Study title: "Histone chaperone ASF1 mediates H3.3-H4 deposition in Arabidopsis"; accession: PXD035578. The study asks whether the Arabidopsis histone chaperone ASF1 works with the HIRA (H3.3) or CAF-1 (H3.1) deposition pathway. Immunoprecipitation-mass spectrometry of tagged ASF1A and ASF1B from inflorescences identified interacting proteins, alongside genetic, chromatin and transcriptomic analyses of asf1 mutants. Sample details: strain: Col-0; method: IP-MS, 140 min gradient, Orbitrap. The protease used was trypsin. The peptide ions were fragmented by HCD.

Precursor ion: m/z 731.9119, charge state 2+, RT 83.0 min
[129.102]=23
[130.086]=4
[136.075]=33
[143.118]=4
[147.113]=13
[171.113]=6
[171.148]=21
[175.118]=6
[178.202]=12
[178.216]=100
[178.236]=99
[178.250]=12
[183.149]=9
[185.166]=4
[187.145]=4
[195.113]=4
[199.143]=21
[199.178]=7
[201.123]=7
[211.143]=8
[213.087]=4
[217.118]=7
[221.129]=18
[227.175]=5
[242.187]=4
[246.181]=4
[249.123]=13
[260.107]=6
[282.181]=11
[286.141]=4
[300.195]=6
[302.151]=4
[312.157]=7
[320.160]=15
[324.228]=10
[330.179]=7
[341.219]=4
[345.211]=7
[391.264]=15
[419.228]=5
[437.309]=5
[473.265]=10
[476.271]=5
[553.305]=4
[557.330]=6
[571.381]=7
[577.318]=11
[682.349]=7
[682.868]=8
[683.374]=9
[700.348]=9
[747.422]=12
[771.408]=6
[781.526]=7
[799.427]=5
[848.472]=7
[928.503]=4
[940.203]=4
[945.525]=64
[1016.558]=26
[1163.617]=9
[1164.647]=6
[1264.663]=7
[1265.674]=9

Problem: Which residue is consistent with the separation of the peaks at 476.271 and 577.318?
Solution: It works out to 101.047, which fits threonine (T) (residue mass 101.048).

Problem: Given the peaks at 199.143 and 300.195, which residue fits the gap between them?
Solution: The residue mass of threonine (T) is 101.048, which matches the gap of 101.052.

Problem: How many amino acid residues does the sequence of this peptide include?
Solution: 14 residues in total.

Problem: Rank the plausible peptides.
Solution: VVTFAPTGLTTEVK
Reliability: 99%
Alternative assignments: none found

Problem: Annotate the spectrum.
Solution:
y9 945.525
y10 1016.558
y1-H2O 129.102
b2 199.143
a2 171.148
internal TFA 320.160
y1 147.113
y7 747.422
b3-H2O 282.181
y5 577.318
y9++ 473.265
y8 848.472
b3 300.195
y4 476.271
internal VTFA 419.228
y9-NH3 928.503
y2 246.181
internal TFA-H2O 302.151
y1-NH3 130.086